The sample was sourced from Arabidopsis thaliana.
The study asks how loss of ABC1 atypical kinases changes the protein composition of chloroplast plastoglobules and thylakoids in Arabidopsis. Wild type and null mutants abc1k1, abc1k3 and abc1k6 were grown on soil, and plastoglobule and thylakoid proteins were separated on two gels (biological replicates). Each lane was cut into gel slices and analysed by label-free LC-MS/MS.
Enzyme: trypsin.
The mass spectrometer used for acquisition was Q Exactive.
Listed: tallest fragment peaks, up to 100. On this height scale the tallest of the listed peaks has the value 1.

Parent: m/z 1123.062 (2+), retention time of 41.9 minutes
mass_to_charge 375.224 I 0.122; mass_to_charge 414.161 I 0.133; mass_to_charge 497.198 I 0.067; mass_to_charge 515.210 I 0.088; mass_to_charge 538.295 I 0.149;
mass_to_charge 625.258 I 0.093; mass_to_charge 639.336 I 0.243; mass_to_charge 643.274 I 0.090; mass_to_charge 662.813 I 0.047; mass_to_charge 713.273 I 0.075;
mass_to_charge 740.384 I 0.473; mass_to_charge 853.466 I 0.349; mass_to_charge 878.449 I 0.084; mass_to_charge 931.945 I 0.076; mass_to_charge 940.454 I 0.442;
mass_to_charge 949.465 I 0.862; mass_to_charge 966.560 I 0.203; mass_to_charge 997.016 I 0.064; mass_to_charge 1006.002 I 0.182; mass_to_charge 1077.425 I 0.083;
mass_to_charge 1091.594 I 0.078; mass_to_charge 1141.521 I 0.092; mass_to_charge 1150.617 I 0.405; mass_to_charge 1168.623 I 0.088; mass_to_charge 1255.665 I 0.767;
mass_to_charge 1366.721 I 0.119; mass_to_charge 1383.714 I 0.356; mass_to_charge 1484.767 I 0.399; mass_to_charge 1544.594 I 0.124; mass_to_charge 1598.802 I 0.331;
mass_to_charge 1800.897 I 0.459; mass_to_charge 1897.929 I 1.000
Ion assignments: 375.224 y(3) +LDK, 538.295 y(4) +Y, 639.336 y(5) +T, 740.384 y(6) +T, 853.466 y(7) +L, 966.560 y(8) +L, 1168.623 y(9) +W[+15.9949], 1255.665 y(10) +S, 1383.714 y(11) +Q, 1484.767 y(12) +T, 1598.802 y(13) +N, 1800.897 y(15) +SD, 1897.929 y(16) +P, 949.465 y(16)^2, 1006.002 y(17)^2 +L, 1150.617 y(9)-H2O, 940.454 y(16)-H2O^2, 997.016 y(17)-H2O^2, 414.161 int. PSDN, 515.210 int. PSDNT, 643.274 int. PSDNTQ
Potential peptides:
* FSLPSDNTQSW[+15.9949]LLTTYLDK (prob. 90%)
PTMs: oxidation on W11
Elemental formula: C102H153N23O34
Theoretical neutral mass: 2244.0950 Da
Share of listed intensity explained: 88%
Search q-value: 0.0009
Observed mass: 2244.109 Da